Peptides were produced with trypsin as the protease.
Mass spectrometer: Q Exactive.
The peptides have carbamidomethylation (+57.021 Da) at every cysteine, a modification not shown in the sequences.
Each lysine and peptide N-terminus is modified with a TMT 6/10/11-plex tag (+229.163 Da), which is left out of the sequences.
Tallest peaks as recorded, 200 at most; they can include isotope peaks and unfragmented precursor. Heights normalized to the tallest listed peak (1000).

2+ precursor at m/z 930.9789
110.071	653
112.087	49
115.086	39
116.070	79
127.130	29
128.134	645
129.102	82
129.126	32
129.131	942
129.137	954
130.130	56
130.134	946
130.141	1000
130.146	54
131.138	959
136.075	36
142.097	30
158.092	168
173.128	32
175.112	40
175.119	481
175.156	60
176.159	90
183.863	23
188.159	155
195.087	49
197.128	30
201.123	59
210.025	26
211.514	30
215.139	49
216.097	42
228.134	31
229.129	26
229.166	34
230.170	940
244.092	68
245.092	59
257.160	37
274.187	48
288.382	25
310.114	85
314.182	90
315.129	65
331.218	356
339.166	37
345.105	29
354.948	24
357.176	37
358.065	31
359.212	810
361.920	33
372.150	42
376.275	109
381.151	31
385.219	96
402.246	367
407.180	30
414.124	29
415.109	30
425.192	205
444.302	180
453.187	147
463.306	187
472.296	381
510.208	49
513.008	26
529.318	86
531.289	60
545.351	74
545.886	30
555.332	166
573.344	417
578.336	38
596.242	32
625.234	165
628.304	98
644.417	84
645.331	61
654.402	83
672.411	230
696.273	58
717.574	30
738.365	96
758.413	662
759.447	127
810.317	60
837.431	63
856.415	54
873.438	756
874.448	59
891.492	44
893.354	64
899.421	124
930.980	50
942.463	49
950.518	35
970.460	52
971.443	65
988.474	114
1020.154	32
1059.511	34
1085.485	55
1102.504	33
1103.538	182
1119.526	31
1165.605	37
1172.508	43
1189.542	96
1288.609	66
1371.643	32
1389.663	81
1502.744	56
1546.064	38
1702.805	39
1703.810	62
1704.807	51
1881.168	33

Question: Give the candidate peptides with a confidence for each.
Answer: ELTVSNN(deam)DINEAGVR
Certainty: 99%

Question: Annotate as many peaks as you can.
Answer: immonium R-NH3 112.087, reporter ion 127.130, reporter ion 128.134, reporter ion 129.126, reporter ion 129.131, reporter ion 129.137, reporter ion 130.130, reporter ion 130.134, reporter ion 130.141, reporter ion 130.146, reporter ion 131.138, y1-NH3 158.092, internal-TV-CO 173.128, y1 175.119, internal-LT-H2O 197.128, internal-TV 201.123, internal-LT 215.139, internal-NE-CO 216.097, internal-IN 228.134, whole tag 230.170, internal-NE 244.092, y2-NH3 257.160, y2 274.187, y3-NH3 314.182, internal-NEA 315.129, a1 331.218, internal-INE-H2O 339.166, internal-NN(deam)D 345.105, internal-INE 357.176, b1 359.212, internal-NEAG 372.150, y4-NH3 385.219, y4 402.246, a2 444.302, b2 472.296, y5 531.289, a3 545.351, b3-H2O 555.332, b3 573.344, y6-NH3 628.304, a4 644.417, y6 645.331, b4-H2O 654.402, b4 672.411, y7 758.413, b5 759.447, y8-NH3 856.415, y8 873.438, y8 iso1 874.448, precursor 2+ 930.980, y9-H2O 970.460, y9-NH3 971.443, y9 988.474, y10-NH3 1085.485, y10 1102.504, b8 1103.538, y11-NH3 1172.508, y11 1189.542, y12 1288.609, y13-H2O 1371.643, y13 1389.663, y14 1502.744

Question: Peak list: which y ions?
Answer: y1, y2, y4, y5, y6, y7, y8, y9, y10, y11, y12, y13 and y14.

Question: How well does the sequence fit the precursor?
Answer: +0.3 ppm, based on a calculated m/z of 930.9787.

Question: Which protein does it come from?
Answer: Ribonuclease inhibitor (RNH1, P13489), residues 174 to 188.